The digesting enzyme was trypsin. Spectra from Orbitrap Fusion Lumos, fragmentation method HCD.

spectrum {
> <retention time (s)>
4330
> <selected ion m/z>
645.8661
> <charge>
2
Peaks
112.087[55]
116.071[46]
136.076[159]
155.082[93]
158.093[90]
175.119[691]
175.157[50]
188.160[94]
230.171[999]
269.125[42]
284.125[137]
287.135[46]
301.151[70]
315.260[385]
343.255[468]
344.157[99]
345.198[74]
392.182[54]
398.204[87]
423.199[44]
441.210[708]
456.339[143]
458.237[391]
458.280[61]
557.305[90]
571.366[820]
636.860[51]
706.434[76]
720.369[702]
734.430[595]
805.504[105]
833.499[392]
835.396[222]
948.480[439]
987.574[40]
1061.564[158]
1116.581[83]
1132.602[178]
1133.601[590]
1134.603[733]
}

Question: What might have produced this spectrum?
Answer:
1. [TMT6plex]-IIDYVPGER (99%)

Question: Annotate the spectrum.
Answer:
* 230.171 = whole tag
* 571.366 = b_3
* 441.210 = y_4-NH3
* 720.369 = y_6
* 175.119 = y_1
* 734.430 = b_4
* 343.255 = b_1
* 948.480 = y_8
* 833.499 = b_5
* 458.237 = y_4
* 315.260 = a_1
* 835.396 = y_7
* 136.076 = imm Y
* 456.339 = b_2
* 284.125 = internal-PGE
* 805.504 = a_5
* 344.157 = y_3-NH3
* 155.082 = internal-PG
* 158.093 = y_1-NH3
* 557.305 = y_5
* 706.434 = a_4
* 112.087 = imm R-NH3
* 392.182 = internal-IDY
* 636.860 = precursor-H2O^2
* 287.135 = y_2-NH3
* 987.574 = b_7

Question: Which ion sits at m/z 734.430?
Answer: The signal at m/z 734.430 is annotated b_4: the first 4 residues (IIDY), charge 1+.

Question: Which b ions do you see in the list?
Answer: b1, b2, b3, b4, b5 and b7.

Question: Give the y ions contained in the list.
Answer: y1, y4, y5, y6, y7 and y8.